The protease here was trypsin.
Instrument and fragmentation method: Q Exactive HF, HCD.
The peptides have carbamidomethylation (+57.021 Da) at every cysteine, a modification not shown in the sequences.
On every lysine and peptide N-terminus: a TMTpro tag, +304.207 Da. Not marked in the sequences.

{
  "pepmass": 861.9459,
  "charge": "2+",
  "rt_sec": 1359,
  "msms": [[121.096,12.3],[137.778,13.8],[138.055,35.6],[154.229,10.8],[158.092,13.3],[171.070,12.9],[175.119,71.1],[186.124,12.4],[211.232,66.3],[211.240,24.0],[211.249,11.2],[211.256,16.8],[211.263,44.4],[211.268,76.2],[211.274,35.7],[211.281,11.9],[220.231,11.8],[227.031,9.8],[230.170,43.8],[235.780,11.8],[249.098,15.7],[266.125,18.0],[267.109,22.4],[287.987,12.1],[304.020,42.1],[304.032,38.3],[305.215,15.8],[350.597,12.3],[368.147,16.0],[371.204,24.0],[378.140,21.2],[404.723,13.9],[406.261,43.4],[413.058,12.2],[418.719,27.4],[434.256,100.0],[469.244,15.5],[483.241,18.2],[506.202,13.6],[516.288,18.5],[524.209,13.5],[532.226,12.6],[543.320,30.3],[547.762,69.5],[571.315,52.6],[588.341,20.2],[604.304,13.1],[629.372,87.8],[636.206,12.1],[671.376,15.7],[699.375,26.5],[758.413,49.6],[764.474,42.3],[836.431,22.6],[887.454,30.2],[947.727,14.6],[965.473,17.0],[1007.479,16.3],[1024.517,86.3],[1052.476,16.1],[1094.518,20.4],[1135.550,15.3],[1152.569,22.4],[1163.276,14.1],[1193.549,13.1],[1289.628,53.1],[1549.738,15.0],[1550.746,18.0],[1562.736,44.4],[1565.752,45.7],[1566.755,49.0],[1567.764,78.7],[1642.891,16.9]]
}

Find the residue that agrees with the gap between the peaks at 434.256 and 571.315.
The spacing comes out at 137.059. That corresponds to histidine (H), residue mass 137.059.

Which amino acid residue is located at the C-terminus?
Arginine, written R.

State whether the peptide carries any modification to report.
No modification to report.

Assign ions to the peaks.
ion	m/z
y1 +R	175.119
y4 +QNV	516.288
y5 +I	629.372
y6 +E	758.413
y7 +E	887.454
y8 +H	1024.517
y9 +Q	1152.569
y10 +H	1289.628
b1 +E	434.256
b2 +H	571.315
b3 +Q	699.375
b4 +H	836.431
b5 +E	965.473
b5^2	483.241
b6 +E	1094.518
b6^2	547.762
b7^2 +I	604.304
y1-NH3	158.092
y3-NH3	371.204
y8-NH3	1007.479
y9-NH3	1135.550
a1	406.261
a2	543.320
a3	671.376
internal-HE-H2O	249.098
internal-HQ	266.125
internal-HE	267.109
internal-QHEE	524.209
internal-HQHE	532.226
tag ion	305.215

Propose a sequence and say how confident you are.
EHQHEEIQNVR (confident)

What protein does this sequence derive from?
Atlastin-3 (Atl3, Q0ZHH6), residues 240 to 250 (shared; other genes: 1).

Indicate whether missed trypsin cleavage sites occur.
No missed sites.

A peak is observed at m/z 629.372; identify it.
At m/z 629.372: y5, corresponding to the last 5 residues (IQNVR), charge 1+.

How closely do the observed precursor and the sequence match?
The calculated value is m/z 861.9458, and the resulting error is +0.2 ppm.